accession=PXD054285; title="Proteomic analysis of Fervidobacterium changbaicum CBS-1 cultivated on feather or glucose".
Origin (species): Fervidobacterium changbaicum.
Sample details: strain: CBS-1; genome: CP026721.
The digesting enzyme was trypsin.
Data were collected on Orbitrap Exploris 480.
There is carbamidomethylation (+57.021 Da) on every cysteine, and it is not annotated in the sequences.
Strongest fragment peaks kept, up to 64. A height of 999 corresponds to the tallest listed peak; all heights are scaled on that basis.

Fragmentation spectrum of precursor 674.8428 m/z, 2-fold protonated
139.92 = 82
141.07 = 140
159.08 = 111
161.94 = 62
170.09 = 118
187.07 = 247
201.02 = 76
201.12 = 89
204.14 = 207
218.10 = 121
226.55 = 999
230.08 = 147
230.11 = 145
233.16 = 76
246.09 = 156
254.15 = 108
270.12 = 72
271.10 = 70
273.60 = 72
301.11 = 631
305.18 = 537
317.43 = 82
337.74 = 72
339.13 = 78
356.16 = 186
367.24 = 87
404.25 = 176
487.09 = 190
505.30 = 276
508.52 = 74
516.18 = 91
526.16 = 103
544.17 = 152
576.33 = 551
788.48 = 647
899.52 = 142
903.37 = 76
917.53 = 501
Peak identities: 204.14 (y2 +GK), 305.18 (y3 +T), 404.25 (y4 +V), 505.30 (y5 +T), 576.33 (y6 +A), 788.48 (y8 +LV), 917.53 (y9 +E), 187.07 (b2 +AD), 301.11 (b3 +N), 899.52 (y9-H2O), 544.17 (b5-NH3), 159.08 (a2), 201.12 (int. TV), 218.10 (int. NM-CO), 230.08 (int. DN), 246.09 (int. NM)
Peptide call: ADNMELVATVTGK
Chance of being right: 0.99
Other contenders: nothing close
Modifications: none | Elemental formula: C56H97N15O21S | Mass error: +0.5 ppm | Bond coverage: 9 of 12 | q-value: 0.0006